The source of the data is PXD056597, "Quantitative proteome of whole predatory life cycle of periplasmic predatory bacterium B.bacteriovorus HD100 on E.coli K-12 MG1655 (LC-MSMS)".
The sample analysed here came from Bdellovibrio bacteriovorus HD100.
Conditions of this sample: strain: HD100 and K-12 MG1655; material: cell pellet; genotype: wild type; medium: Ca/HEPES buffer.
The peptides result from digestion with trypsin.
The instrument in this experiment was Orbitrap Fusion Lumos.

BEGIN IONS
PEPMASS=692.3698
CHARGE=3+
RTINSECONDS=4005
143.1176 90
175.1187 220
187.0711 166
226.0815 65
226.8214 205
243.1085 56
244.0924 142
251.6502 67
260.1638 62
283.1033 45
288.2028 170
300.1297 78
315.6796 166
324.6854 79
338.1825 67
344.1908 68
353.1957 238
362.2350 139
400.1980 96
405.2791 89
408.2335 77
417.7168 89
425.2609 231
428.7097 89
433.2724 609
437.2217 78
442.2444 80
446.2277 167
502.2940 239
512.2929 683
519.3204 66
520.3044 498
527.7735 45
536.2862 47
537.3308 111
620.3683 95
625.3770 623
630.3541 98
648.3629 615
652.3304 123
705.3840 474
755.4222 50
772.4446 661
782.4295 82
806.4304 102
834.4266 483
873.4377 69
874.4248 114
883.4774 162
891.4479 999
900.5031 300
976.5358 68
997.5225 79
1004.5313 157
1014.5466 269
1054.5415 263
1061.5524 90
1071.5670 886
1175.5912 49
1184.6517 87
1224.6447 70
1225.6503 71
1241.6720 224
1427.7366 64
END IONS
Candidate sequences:
* (+304.21)-GASQGEGLGNQFLSHIR (confident)
Modified residues: a TMTpro tag on the N-terminus; Mass error: -0.2 ppm; Explained intensity: 85%; Bonds covered: 16 of 16; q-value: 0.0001; Protein: Ribosome-binding ATPase YchF (ychF, Q6MJR2); Position in protein: 79-95; Observed mass: 2074.088 Da
Fragment ions: 175.1187 y1; 187.0711 internal GE; 226.0815 internal GEG-H2O; 243.1085 internal NQ; 244.0924 internal GEG; 288.2028 y2; 300.1297 internal GNQ; 338.1825 internal LSH; 362.2350 b1; 405.2791 a2; 408.2335 y3-NH3; 425.2609 y3; 433.2724 b2; 442.2444 y7-NH3^2; 502.2940 b3-H2O; 512.2929 y4; 520.3044 b3; 527.7735 y9-NH3^2; 536.2862 y9^2; 620.3683 a4; 625.3770 y5; 630.3541 b4-H2O; 648.3629 b4; 705.3840 b5; 755.4222 y6-NH3; 772.4446 y6; 806.4304 a6; 834.4266 b6; 873.4377 b7-H2O; 874.4248 b7-NH3; 883.4774 y7-NH3; 891.4479 b7; 900.5031 y7; 976.5358 a8; 997.5225 y8-NH3; 1004.5313 b8; 1014.5466 y8; 1054.5415 y9-NH3; 1061.5524 b9; 1071.5670 y9; 1175.5912 b10; 1184.6517 y10; 1224.6447 y11-NH3; 1225.6503 y11-NH3 M+1; 1241.6720 y11; 1427.7366 y13